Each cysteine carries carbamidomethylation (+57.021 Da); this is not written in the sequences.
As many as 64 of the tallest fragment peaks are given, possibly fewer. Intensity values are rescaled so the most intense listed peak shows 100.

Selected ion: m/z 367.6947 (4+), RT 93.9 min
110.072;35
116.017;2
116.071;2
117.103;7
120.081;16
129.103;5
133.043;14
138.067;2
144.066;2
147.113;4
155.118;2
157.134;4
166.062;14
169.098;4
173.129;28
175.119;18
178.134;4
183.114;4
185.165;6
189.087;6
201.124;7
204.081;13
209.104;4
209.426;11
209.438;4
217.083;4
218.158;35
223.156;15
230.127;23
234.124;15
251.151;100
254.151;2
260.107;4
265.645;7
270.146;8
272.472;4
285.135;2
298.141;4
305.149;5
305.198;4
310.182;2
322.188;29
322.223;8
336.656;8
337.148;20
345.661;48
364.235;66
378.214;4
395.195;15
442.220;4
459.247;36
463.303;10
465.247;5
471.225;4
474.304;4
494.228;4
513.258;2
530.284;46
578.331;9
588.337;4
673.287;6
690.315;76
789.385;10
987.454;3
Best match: LHIVDTVCAHFR (confidence 99%)
Mods: only the fixed ones
Formula: C65H102N20O17S
Calculated mass: 1466.7453 Da
Precursor mass error: +3.0 ppm
Matched intensity: 77%
From protein: Chloride intracellular channel protein 3 (CLIC3, O95833)
Taxon: Homo sapiens
Measured neutral mass: 1466.750 Da
Order not fixed by the main ion series: L1-H2
Annotated peaks:
110.072;35 imm H
116.017;2 ?
116.071;2 ?
117.103;7 ?
120.081;16 imm F
129.103;5 ?
133.043;14 imm C(cam)
138.067;2 ?
144.066;2 ?
147.113;4 ?
155.118;2 ?
157.134;4 ?
166.062;14 ?
169.098;4 ?
173.129;28 internal TV-28
175.119;18 y_1
178.134;4 ?
183.114;4 internal TV-18
185.165;6 ?
189.087;6 internal DT-28
201.124;7 internal TV
204.081;13 ?
209.104;4 internal AH
209.426;11 ?
209.438;4 ?
217.083;4 internal DT
218.158;35 ?
223.156;15 a_2
230.127;23 y_3(2+)
234.124;15 ?
251.151;100 b_2
254.151;2 ?
260.107;4 internal VC
265.645;7 y_4(2+)
270.146;8 ?
272.472;4 ?
285.135;2 internal HF
298.141;4 ?
305.149;5 ?
305.198;4 ?
310.182;2 ?
322.188;29 y_2
322.223;8 ?
336.656;8 ?
337.148;20 y_5-17(2+)
345.661;48 y_5(2+)
364.235;66 b_3
378.214;4 ?
395.195;15 y_6(2+)
442.220;4 y_3-17
459.247;36 y_3
463.303;10 b_4
465.247;5 internal HIVD
471.225;4 ?
474.304;4 ?
494.228;4 y_8-18(2+)
513.258;2 y_4-17
530.284;46 y_4
578.331;9 b_5
588.337;4 ?
673.287;6 y_5-17
690.315;76 y_5
789.385;10 y_6
987.454;3 y_8-18

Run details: The analysed material came from Homo sapiens. The sample: material: stimulated saliva; extract: LysC and trypsin digest; method: nano-LC C18 reversed phase, Q Exactive HF, top12 DDA HCD. The protease here was trypsin. Fragmented using HCD.